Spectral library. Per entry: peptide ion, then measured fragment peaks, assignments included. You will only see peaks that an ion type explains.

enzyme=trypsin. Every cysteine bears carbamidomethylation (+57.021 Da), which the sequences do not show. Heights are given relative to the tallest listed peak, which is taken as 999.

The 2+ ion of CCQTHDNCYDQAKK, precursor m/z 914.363
{129.103, 592} y_1-H2O+
{147.113, 89} y_1+
{200.139, 183} internal AK
{257.196, 62} y_2-H2O+
{275.208, 358} y_2+
{321.067, 242} b_2+
{346.246, 169} y_3+
{449.125, 170} b_3+
{474.303, 326} y_4+
{550.174, 186} b_4+
{589.330, 177} y_5+
{677.718, 79} b_10++
{745.828, 60} y_12-NH3++
{752.380, 84} y_6+
{802.261, 236} b_6+
{834.356, 57} y_13++
{905.360, 606} prec-H2O++
{905.854, 999} prec-NH3++
{912.416, 59} y_7+
{1026.469, 299} y_8+
{1141.494, 307} y_9+
{1239.388, 85} b_9+
{1278.559, 360} y_10+
{1337.392, 81} b_10-NH3+
{1354.430, 381} b_10+
{1379.599, 241} y_11+
{1482.479, 219} b_11+
{1536.479, 78} b_12-NH3+
{1553.495, 291} b_12+
Certainty: confident